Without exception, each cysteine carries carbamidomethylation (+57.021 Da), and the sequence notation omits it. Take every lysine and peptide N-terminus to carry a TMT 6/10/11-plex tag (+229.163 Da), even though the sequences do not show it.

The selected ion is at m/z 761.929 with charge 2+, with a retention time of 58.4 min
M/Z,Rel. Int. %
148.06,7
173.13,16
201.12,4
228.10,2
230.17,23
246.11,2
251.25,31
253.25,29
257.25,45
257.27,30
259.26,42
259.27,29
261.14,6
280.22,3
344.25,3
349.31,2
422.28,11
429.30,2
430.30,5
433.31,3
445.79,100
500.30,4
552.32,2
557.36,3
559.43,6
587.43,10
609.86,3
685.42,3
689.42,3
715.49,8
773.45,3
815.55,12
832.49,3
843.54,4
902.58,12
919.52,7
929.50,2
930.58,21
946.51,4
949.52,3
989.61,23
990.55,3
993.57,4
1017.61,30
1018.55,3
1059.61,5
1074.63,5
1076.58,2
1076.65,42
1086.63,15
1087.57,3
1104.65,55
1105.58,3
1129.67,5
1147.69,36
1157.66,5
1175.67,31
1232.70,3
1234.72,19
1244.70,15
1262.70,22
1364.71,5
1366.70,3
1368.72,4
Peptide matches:
  KQQSSSASLE | 99%
Molecular formula: C58[13C]8H113N15[15N]2O23; Backbone bonds with an ion: 9 of 9; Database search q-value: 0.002; From protein: Vitellogenin (MGAL_10B083961, A0A8B6F3S5); Location: 1888-1897; Protein's organism: Mytilus galloprovincialis; Precursor neutral mass: 1521.843 Da; Peptide ends: one end was not made by the enzyme
Annotated peaks: y1 (148.06); SSA-H2O internal (228.10); cleaved tag (230.17); SSA internal (246.11); y2 (261.14); b5-H2O 2+ (500.30); a1 (559.43); b1 (587.43); b2 (715.49); a3 (815.55); b3 (843.54); a4 (902.58); b4 (930.58); a5 (989.61); b5 (1017.61); a6 (1076.65); b6-H2O (1086.63); b6 (1104.65); a7 (1147.69); b7-H2O (1157.66); b7 (1175.67); a8 (1234.72); b8-H2O (1244.70); b8 (1262.70)

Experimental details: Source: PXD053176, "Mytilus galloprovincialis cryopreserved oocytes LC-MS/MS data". The sample under study is from Mytilus galloprovincialis. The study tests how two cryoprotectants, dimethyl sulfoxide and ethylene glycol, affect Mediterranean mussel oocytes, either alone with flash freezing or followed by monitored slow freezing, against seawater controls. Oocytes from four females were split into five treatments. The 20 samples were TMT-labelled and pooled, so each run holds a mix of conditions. Experimental condition: material: oocytes; multiplexed conditions: seawater control, DMSO 1.5 M, ethylene glycol 1.5 M, each cryoprotectant with flash freezing or monitored slow freezing; fraction: 4. Enzymatic digestion was performed using trypsin. Spectra from LTQ Orbitrap Elite.